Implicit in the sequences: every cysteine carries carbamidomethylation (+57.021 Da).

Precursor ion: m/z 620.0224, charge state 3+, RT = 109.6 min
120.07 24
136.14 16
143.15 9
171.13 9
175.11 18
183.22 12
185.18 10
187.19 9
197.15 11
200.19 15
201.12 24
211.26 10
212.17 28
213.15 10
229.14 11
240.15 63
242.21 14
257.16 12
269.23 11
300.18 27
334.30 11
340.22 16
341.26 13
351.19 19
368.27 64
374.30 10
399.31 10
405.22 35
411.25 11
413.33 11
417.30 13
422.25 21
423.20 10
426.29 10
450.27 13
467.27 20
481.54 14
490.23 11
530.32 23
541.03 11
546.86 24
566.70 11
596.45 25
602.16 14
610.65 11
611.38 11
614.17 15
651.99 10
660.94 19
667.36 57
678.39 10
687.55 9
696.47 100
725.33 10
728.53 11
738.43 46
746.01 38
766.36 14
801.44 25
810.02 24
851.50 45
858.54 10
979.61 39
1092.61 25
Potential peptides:
#1 [Delta:H(2)C(2)]-VNQVAEVLQLAHLLER - likely
Observed mass: 1857.045 Da
Interpreted peaks: y12++ at 696.47, b3 at 368.27, b2 at 240.15, y5 or b6 at 667.36, y6 at 738.43, y7 at 851.50, y8 at 979.61, y13++ at 746.01, a2 at 212.17, y9 at 1092.61, b11++ or y10++ at 596.45, y14++ at 810.02, y9++ at 546.86, y4 at 530.32, b4 at 467.27, y11++ at 660.94, b3-NH3 at 351.19, y1 at 175.11, a3 at 340.22, p-H2O+++ at 614.17, b7 at 766.36, b4-NH3 at 450.27, y3 at 417.30, y8++ at 490.23, y5++ or b6++ at 334.30, y7++ at 426.29

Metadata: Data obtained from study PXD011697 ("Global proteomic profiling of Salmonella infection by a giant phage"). The sample analysed here came from Salmonella phage SPN3US. Sample details: material: cells; medium: M9CA medium with glucose. Digestion was done with trypsin. The instrument in this experiment was Orbitrap Fusion Lumos. Fragment m/z values are accurate only to about 0.5.